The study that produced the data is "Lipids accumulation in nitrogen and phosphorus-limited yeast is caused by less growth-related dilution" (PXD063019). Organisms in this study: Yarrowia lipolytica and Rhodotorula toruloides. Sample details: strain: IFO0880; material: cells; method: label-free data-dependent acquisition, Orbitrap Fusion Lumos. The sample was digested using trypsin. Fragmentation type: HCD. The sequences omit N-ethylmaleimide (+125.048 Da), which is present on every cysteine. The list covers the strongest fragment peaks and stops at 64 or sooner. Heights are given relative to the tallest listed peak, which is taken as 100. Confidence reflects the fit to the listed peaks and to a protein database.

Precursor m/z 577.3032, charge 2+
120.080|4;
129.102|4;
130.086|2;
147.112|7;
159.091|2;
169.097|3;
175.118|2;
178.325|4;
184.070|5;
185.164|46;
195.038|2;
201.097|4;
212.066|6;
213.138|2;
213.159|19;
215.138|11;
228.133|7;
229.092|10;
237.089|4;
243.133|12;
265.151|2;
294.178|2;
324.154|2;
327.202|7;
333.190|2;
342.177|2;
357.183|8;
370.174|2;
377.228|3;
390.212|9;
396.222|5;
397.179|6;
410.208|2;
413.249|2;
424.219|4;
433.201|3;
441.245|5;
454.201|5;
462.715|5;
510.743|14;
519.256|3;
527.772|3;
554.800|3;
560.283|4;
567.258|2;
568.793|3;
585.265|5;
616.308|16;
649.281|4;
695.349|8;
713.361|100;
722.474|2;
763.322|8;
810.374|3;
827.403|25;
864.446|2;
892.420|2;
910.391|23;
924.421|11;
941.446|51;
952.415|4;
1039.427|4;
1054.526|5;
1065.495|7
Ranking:
1) VLNNPPEGWK: 0.99
Calculated mass: 1152.5928 Da
Precursor error: -0.8 ppm
Share of listed intensity explained: 69%
Bonds covered: 9 of 9
Termini: one end was not made by the enzyme
Assigned peaks:
y1: 147.11
y2: 333.19
y3: 390.21
y4: 519.26
y5: 616.31
y6: 713.36
y6++: 357.18
y7: 827.40
y8: 941.45
y9: 1054.53
y9++: 527.77
b2: 213.16
b3: 327.20
b4: 441.25
y1-H2O: 129.10
y1-NH3: 130.09
y6-H2O: 695.35
y7-NH3: 810.37
y8-NH3: 924.42
y8-NH3++: 462.72
b4-NH3: 424.22
a2: 185.16
a4: 413.25
precursor-NH3++: 568.79
int(NN-CO): 201.10
int(LN): 228.13
int(NN): 229.09
int(PPE): 324.15
int(LNN): 342.18
int(PPEGW): 567.26
imm. W: 159.09